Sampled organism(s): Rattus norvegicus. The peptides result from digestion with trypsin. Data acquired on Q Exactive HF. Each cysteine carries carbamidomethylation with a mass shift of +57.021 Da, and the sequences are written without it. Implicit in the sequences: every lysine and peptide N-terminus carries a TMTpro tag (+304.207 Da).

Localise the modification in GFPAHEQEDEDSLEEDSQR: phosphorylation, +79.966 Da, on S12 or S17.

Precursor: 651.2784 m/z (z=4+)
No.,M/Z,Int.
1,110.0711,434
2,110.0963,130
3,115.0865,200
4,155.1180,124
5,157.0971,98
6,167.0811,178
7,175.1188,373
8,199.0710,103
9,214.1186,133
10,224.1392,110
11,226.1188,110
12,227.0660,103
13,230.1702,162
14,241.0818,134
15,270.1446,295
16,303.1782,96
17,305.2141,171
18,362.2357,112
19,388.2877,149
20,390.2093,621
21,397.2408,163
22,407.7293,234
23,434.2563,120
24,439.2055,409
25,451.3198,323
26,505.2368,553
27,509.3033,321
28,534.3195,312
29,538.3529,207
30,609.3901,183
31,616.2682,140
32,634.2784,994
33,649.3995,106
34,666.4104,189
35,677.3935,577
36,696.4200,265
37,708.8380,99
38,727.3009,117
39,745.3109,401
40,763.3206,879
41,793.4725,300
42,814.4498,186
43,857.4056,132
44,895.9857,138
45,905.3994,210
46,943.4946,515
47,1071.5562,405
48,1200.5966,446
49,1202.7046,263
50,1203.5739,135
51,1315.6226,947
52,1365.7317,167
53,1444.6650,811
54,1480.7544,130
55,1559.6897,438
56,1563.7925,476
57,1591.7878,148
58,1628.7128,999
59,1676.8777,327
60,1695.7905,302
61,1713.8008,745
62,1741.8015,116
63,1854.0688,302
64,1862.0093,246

The site of modification is S12; the peptide is GFPAHEQEDEDS(ph)LEEDSQR. The observation of y3 at 390.2093, y5 at 634.2784 and y6 at 763.3206 is consistent with S12 and inconsistent with S17.

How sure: firm, 99%
Peak annotations:
175.1188 y1
303.1782 y2
390.2093 y3
505.2368 y4
634.2784 y5
763.3206 y6
362.2357 b1
509.3033 b2
677.3935 b4
814.4498 b5
407.7293 b5 2+
943.4946 b6
1071.5562 b7
1200.5966 b8
1315.6226 b9
1444.6650 b10
1559.6897 b11
616.2682 y5-H2O
745.3109 y6-H2O
1628.7128 b12-H3PO4
1741.8015 b13-H3PO4
649.3995 a4
110.0711 immonium H
305.2141 intact tag